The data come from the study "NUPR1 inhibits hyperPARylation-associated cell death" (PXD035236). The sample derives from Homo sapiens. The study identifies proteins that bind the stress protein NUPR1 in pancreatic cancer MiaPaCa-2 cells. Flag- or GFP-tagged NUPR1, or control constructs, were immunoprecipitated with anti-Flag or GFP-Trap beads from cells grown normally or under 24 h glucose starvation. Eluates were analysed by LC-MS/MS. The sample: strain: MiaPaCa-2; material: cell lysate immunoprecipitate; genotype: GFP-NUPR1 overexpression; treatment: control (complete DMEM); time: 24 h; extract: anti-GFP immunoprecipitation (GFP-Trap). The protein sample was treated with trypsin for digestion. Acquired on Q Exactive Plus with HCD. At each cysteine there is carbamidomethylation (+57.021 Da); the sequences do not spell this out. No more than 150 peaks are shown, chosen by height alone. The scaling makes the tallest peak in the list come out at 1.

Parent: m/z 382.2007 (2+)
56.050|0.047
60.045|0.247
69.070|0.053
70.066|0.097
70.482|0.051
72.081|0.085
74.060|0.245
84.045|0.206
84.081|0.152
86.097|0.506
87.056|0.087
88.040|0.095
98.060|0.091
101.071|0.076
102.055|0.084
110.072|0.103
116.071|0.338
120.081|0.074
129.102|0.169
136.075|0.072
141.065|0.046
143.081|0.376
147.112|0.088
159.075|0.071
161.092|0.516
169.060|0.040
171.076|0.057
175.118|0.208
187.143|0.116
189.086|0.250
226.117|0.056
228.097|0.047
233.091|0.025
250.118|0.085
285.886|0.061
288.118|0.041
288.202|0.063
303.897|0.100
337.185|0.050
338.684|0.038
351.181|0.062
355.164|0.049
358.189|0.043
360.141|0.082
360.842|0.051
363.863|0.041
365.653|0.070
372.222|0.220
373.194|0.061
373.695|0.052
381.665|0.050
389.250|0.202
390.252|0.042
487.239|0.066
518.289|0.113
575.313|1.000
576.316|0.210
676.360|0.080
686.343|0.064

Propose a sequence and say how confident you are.
- STGETIR | 99%

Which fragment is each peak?
60.045 → a1+
74.060 → immonium T
84.045 → immonium E-H2O
86.097 → immonium L/I
102.055 → immonium E
141.065 → internal TG-H2O
159.075 → internal TG
161.092 → a2+
171.076 → b2-H2O+
175.118 → y1+
189.086 → b2+
228.097 → b3-H2O+
288.118 → internal TGE
288.202 → y2+
338.684 → y6++
372.222 → y3-NH3+
373.194 → precursor-H2O++
373.695 → precursor-H2O++ 13C
389.250 → y3+
390.252 → y3+ 13C
518.289 → y4+
575.313 → y5+
576.316 → y5+ 13C
676.360 → y6+

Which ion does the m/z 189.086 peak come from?
m/z 189.086 is b2+: the first 2 residues (ST), charge 1+.

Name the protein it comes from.
T-complex protein 1 subunit alpha (TCP1, P17987), residues 12 to 18.

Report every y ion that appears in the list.
y1, y2, y3, y4, y5 and y6.